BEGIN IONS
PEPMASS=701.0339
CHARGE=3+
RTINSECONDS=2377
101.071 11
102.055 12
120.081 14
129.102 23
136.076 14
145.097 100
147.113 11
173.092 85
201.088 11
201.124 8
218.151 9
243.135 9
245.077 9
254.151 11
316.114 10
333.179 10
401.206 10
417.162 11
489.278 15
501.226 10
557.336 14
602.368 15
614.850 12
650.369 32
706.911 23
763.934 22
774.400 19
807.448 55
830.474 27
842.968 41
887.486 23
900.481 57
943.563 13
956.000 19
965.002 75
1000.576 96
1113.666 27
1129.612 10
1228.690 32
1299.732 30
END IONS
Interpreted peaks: 147.113 y1 | 333.179 y3 | 489.278 y4 | 602.368 y5 | 830.474 y7 | 943.563 y8 | 1000.576 y9 | 1113.666 y10 | 557.336 y10(2+) | 1228.690 y11 | 614.850 y11(2+) | 1299.732 y12 | 650.369 y12(2+) | 706.911 y13(2+) | 763.934 y14(2+) | 807.448 y15(2+) | 842.968 y16(2+) | 900.481 y17(2+) | 965.002 y18(2+) | 173.092 b2 | 417.162 b4 | 129.102 y1-18 | 956.000 y18-18(2+) | 145.097 a2 | 201.088 int AE | 243.135 int LE | 245.077 int ED | 316.114 int AED | 102.055 imm E
Candidates:
  TAEDASNLADIGLEVIREGK, 99%
Elemental formula: C88H149N25O34 | Theoretical neutral mass: 2100.0699 Da | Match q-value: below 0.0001 | Protein: GTP cyclohydrolase III (gch3, Q6M066) | Position in protein: 221-240

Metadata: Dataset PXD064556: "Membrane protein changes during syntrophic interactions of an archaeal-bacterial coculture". The study's record names Nitratidesulfovibrio vulgaris str. Hildenborough and Methanococcus maripaludis S2. Sample details: treatment: monoculture; material: whole cells; medium: CCMA medium, anaerobic, 37 °C; time: stationary phase. Proteins were proteolysed with trypsin. Instrument: Orbitrap Exploris 480, HCD.